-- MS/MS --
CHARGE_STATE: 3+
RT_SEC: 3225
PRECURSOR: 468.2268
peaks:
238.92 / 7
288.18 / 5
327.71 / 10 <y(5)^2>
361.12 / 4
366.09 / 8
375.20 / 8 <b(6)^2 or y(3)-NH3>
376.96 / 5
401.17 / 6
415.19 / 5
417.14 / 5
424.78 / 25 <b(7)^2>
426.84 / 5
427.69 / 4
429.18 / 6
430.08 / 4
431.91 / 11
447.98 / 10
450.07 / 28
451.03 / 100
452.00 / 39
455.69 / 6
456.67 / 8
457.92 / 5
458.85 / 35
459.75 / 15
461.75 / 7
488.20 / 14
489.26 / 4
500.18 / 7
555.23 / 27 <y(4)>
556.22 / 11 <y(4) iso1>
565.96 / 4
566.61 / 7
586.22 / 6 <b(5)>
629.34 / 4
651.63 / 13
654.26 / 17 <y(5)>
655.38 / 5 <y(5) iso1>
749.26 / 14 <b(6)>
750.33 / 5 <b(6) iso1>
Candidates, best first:
1. NQLETYVYNMK 90%
Formula: C62H95N15O20S
Calculated mass: 1401.6599 Da
Error: -0.9 ppm
Bond coverage: 3 of 10
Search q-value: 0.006
Precursor neutral mass: 1401.659 Da
Stretches of unproven order: N1-T5, Y8-K11

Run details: Only two runs are present: one labelled as a control and one labelled 'PDSSalt', probably a salt treatment or a different sample type. Enzyme: trypsin. The spectra were recorded with CID fragmentation. Fragment masses are of low resolution, good to about 0.5 m/z.